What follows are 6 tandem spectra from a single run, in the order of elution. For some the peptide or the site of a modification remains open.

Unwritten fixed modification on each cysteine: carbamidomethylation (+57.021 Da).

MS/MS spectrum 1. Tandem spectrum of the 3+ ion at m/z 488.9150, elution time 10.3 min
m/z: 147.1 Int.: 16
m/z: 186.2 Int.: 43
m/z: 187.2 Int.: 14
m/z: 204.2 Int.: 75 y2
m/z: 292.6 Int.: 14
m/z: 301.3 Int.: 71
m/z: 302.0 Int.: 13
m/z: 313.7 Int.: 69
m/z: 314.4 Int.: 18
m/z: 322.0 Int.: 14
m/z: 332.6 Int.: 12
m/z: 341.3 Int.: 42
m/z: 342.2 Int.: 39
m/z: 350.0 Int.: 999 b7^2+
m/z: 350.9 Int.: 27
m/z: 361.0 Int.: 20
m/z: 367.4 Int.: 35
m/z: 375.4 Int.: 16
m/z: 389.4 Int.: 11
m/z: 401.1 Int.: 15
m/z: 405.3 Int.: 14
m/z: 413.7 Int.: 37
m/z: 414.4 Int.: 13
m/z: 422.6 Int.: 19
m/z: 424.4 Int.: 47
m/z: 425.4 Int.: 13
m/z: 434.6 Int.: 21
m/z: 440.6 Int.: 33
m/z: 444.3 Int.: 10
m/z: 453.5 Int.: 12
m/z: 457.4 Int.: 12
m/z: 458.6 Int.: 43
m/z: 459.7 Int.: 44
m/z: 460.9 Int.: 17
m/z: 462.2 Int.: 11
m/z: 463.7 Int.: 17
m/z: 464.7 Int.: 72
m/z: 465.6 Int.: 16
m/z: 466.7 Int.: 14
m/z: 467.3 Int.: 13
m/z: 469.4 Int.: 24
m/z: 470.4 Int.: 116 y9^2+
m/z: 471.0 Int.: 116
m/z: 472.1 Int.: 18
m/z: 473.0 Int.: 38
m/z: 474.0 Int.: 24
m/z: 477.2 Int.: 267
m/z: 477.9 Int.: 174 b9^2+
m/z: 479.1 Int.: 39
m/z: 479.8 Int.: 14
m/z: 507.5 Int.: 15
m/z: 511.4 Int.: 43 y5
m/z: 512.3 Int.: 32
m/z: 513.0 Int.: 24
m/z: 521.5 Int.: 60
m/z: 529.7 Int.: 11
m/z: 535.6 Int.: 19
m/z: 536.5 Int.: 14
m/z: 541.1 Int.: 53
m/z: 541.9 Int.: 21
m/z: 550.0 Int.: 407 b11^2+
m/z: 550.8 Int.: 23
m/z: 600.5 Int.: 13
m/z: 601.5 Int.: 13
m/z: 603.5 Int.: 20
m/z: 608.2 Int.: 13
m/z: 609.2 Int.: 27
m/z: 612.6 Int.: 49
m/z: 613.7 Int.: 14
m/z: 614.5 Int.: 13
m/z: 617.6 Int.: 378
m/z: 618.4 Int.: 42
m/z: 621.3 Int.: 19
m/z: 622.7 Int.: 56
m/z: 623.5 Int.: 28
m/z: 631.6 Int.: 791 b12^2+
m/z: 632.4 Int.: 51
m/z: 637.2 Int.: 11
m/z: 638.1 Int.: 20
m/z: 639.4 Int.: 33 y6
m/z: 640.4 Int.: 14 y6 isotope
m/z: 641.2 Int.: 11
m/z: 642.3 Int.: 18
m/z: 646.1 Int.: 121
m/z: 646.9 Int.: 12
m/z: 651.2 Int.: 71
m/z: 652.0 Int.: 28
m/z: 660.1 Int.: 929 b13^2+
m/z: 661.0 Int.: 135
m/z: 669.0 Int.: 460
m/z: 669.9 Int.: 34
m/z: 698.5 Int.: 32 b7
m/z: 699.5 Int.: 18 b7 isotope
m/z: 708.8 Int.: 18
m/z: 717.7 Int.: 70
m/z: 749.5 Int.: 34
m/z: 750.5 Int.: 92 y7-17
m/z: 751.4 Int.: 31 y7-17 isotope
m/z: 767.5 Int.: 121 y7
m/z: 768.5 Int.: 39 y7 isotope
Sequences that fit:
1. AR(me)GR(me)GGDQQSGYGK: 0.85
2. something else: 0.15
Elemental formula: C59H97N23O21
Theoretical neutral mass: 1463.7229 Da
Cleavages seen: 7 of 13
Residues the ladder does not order: A1-G5, G6-D7, S10-G11

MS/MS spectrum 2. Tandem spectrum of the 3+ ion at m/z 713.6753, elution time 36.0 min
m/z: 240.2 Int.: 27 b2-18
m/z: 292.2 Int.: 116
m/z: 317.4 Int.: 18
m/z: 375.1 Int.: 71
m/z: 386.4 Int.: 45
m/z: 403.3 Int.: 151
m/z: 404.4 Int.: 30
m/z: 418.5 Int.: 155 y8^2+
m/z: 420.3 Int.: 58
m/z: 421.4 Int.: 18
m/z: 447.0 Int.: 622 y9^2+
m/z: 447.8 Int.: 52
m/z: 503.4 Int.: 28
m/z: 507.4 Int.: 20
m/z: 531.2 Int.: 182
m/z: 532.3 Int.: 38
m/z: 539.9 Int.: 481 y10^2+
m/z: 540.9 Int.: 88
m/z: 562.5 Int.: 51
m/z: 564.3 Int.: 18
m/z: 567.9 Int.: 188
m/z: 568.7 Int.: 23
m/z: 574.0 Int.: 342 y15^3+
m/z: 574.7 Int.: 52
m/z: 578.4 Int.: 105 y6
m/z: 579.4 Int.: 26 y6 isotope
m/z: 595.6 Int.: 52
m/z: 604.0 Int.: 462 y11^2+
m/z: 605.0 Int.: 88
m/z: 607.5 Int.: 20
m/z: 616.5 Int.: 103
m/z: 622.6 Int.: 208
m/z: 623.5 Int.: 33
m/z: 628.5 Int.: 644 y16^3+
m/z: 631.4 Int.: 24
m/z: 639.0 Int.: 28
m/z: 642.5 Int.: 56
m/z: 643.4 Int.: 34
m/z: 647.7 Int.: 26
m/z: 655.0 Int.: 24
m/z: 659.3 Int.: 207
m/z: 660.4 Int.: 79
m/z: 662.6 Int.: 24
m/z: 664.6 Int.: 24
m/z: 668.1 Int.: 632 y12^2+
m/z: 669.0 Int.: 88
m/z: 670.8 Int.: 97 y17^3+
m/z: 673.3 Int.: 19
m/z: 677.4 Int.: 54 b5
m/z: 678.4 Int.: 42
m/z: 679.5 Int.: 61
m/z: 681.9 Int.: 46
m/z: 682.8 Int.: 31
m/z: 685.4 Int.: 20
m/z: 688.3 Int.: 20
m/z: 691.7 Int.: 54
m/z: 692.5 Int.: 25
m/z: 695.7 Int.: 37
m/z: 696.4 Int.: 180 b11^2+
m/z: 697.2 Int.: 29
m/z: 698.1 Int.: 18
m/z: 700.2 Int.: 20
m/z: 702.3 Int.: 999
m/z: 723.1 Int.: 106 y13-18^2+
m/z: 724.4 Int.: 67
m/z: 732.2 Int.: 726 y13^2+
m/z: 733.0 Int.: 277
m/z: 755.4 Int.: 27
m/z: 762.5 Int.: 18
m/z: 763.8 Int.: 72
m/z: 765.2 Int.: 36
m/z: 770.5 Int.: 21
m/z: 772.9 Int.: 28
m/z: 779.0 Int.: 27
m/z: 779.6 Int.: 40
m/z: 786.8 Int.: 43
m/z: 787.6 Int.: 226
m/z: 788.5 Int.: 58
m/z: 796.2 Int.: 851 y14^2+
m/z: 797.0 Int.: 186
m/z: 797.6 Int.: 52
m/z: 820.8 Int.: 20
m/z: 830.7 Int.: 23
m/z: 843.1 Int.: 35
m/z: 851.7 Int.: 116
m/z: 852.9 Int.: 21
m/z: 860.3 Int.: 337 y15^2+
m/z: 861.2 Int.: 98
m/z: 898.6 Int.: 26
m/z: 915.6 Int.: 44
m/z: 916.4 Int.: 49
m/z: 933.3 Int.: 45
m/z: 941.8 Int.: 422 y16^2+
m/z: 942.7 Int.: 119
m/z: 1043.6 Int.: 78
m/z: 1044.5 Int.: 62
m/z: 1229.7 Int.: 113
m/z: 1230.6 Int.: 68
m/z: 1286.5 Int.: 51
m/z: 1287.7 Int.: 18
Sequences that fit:
1. EQYQQQQQWGSR(me)GGFAGR(me): 0.90
Elemental formula: C92H135N31O29
Theoretical neutral mass: 2138.0042 Da
Cleavages seen: 12 of 17
Residues the ladder does not order: G13-R18

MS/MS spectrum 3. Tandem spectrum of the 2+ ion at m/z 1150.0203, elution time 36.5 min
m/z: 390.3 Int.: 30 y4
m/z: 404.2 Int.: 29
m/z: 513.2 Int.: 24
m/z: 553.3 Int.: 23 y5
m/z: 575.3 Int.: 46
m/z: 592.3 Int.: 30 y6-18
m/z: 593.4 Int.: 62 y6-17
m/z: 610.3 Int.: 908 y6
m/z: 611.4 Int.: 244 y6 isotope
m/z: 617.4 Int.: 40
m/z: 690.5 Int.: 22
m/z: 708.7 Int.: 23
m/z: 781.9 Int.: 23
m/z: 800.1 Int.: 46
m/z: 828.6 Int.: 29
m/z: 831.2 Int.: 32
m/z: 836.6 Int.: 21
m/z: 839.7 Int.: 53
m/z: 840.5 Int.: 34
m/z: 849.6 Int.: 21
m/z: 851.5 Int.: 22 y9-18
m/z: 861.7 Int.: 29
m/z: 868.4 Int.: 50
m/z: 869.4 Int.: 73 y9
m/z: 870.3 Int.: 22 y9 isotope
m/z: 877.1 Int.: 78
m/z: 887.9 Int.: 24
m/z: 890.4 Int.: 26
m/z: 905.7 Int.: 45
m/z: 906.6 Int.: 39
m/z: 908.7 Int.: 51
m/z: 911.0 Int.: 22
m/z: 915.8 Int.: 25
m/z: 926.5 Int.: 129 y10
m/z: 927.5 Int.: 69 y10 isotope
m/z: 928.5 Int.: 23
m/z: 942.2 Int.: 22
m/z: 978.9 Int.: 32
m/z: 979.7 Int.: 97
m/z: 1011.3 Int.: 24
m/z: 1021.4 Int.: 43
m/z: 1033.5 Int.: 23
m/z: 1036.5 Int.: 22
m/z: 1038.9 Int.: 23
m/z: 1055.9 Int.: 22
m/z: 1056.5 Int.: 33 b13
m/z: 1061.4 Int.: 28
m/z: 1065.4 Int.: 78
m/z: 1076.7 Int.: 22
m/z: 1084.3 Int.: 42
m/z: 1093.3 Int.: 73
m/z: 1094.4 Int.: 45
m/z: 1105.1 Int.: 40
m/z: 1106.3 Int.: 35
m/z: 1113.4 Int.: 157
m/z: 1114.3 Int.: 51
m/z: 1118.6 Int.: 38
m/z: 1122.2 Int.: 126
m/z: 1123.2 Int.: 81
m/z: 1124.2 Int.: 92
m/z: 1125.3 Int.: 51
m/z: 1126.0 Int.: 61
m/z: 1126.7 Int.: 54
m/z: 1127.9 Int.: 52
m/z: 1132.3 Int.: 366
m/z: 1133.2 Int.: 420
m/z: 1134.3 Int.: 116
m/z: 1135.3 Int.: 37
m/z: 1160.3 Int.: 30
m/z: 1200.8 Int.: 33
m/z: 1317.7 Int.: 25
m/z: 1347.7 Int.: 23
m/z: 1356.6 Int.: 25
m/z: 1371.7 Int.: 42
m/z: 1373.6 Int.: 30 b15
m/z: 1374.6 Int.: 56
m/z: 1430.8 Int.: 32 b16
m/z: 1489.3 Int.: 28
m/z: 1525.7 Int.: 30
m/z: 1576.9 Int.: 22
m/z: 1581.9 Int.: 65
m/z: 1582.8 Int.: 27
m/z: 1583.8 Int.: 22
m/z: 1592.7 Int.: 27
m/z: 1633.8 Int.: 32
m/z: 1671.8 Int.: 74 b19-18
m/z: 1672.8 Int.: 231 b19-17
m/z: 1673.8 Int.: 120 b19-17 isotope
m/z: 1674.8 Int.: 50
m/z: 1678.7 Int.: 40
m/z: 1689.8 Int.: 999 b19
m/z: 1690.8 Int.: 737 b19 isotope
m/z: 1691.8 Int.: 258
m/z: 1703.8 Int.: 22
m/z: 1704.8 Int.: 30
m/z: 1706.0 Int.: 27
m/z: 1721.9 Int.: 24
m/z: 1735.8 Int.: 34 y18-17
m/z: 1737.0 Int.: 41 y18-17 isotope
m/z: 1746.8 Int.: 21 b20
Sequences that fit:
1. GGGGNFGPGPGSNFR(me)GGSDGYGSGR(me): 0.80
2. something else: 0.20

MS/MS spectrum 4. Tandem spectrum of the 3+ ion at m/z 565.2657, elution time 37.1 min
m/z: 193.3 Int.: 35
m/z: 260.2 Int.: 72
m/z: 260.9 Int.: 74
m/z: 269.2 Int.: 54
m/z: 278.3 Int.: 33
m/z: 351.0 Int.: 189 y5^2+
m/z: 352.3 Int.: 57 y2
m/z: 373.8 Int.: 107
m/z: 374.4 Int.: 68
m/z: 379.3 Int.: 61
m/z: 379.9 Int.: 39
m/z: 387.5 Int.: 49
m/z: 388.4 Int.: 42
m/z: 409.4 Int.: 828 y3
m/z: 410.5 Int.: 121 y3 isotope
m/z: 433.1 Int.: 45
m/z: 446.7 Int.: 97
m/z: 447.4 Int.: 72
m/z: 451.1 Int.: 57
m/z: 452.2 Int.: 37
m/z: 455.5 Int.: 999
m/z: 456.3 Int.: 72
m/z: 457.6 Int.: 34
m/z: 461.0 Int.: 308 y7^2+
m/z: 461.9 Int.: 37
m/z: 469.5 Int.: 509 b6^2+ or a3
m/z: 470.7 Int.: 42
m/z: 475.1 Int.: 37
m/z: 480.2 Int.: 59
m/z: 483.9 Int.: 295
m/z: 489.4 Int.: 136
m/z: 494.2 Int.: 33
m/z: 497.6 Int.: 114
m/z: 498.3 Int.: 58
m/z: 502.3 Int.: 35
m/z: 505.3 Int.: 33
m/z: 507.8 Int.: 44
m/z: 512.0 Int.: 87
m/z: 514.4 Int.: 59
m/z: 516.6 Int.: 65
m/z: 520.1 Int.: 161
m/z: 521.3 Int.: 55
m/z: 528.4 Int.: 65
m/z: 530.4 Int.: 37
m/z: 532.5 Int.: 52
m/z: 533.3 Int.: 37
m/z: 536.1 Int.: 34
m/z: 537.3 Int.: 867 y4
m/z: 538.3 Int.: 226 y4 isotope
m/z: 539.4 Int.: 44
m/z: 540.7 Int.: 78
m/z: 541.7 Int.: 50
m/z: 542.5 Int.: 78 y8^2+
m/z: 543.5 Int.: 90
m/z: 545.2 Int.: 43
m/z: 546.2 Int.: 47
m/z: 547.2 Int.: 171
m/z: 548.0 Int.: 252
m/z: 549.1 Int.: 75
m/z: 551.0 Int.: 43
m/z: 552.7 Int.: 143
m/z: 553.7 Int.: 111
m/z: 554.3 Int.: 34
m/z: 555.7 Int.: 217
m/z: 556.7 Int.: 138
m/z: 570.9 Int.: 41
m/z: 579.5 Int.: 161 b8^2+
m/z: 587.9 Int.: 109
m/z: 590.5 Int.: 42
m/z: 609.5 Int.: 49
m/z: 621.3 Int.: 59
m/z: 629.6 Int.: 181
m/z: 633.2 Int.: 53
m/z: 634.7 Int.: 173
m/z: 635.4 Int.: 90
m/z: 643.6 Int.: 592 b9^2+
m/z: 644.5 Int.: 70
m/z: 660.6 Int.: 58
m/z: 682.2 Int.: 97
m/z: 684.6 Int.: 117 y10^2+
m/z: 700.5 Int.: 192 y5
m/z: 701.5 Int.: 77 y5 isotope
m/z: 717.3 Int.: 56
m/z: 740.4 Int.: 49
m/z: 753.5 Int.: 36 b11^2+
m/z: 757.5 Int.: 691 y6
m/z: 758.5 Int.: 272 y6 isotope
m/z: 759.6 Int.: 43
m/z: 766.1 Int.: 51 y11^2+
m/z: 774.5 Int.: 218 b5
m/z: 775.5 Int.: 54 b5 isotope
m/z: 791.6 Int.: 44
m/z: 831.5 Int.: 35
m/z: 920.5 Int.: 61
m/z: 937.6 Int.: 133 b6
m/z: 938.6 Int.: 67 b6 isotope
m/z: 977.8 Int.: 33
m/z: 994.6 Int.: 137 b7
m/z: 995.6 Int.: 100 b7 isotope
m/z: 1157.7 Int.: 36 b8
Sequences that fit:
1. YYR(me)NYYGYQGYR(me): 0.80
2. something else: 0.20

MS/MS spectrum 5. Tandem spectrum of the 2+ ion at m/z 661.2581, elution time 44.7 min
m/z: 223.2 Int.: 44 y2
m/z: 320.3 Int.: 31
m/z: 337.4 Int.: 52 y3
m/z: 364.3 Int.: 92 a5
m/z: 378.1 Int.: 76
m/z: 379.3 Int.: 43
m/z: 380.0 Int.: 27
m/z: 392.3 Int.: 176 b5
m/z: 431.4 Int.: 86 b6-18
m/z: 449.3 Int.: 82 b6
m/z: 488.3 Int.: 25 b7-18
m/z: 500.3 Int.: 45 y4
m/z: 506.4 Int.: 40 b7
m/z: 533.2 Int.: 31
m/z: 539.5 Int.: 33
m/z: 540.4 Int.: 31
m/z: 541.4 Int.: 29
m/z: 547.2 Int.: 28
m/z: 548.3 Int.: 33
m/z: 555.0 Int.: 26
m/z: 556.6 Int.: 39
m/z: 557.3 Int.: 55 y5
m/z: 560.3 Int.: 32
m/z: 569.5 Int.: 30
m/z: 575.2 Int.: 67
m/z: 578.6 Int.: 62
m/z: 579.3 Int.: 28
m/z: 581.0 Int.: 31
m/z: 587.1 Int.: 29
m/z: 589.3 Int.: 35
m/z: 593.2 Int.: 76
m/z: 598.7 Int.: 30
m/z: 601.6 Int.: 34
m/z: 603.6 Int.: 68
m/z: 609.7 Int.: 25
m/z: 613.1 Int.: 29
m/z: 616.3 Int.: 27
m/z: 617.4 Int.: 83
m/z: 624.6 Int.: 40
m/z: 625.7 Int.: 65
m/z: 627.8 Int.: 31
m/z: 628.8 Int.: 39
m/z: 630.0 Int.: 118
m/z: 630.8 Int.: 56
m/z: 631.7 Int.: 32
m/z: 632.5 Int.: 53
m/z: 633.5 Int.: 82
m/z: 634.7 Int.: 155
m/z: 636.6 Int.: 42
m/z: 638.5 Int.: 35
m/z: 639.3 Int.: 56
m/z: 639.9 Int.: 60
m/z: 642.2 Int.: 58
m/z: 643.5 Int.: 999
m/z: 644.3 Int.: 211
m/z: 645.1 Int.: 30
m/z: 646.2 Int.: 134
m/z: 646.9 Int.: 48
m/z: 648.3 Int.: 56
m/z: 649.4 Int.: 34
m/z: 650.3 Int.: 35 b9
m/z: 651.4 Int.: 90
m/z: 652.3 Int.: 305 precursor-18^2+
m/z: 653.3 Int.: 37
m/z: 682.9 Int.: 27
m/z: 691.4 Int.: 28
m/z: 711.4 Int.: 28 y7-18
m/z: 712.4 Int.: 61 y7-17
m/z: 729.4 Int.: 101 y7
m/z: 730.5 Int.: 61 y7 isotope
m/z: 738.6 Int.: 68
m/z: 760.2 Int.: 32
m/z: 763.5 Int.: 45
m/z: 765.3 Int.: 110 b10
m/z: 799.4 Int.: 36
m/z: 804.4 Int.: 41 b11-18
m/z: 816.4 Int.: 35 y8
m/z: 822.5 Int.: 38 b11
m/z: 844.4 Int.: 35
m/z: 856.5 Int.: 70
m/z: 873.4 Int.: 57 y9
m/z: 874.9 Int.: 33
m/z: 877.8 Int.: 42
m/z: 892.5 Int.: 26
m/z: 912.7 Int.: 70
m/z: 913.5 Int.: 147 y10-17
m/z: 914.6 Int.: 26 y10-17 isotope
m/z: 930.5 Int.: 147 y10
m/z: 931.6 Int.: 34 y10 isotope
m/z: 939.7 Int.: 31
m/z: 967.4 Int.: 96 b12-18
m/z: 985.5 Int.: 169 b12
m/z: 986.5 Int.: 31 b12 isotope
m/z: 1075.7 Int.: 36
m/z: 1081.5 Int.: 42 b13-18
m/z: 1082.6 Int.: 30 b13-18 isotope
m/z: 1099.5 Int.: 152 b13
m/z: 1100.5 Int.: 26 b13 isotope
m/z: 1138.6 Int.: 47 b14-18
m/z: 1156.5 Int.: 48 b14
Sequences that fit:
1. GGGGYGGSGDGYNGF: 0.99
Elemental formula: C56H72N16O22
Theoretical neutral mass: 1320.5007 Da
Cleavages seen: 10 of 14
Residues the ladder does not order: G1-Y5

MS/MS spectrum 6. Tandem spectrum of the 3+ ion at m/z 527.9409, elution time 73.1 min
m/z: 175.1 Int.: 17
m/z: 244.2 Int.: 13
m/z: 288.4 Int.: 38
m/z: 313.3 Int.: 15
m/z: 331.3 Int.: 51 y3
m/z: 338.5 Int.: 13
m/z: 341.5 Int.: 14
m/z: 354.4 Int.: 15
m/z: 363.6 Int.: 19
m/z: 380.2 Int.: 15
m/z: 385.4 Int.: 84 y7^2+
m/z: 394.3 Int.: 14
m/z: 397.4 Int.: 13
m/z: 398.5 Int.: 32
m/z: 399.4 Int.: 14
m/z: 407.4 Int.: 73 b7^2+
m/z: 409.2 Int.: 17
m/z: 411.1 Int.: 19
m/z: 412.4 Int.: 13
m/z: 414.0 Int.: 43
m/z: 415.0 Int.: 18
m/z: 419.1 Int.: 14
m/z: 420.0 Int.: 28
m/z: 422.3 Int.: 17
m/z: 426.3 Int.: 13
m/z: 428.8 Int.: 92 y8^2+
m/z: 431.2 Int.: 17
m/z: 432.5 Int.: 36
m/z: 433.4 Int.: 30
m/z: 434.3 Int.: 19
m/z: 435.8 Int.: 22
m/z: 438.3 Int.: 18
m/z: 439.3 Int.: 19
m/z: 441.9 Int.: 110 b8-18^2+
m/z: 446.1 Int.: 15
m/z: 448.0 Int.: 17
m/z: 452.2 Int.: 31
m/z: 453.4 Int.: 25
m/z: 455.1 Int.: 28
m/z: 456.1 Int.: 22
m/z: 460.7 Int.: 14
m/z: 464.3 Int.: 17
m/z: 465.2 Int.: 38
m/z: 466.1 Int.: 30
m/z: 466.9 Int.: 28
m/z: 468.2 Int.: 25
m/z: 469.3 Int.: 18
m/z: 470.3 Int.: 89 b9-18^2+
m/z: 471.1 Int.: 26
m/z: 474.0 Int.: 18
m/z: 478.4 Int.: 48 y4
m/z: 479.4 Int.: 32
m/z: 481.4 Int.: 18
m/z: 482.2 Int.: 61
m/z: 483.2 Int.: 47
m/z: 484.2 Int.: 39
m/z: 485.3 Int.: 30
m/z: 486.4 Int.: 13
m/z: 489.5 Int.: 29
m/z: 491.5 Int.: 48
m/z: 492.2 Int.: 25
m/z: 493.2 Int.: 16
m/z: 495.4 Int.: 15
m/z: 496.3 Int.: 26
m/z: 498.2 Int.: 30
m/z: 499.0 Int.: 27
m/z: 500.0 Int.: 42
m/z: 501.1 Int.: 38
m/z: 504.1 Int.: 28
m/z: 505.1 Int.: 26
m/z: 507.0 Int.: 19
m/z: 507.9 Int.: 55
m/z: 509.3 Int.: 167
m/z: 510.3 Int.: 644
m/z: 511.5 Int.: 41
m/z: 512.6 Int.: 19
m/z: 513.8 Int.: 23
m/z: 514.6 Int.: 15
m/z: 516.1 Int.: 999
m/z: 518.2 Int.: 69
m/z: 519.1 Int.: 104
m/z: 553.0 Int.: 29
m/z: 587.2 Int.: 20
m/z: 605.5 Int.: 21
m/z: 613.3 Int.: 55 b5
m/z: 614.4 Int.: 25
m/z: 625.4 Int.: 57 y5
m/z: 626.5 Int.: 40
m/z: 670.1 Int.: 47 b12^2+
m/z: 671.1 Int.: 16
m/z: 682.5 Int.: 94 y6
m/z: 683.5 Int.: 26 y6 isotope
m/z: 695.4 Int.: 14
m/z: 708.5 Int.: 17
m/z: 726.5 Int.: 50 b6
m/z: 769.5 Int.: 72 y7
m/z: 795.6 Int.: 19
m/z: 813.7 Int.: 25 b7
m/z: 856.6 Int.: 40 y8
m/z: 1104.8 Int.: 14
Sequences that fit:
1. QIIEQ(deam)LSSGFFSPK: 0.80
2. Q(deam)IIEQLSSGFFSPK: 0.15

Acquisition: The biological source of the sample is Homo sapiens. Experimental condition: material: colon tumour tissue, pooled from 10 patients; clinical group: colorectal cancer stage II and III. Digest: trypsin. Acquisition details: instrument LTQ Orbitrap Velos, fragmentation CID. Fragment tolerance: 0.5 m/z.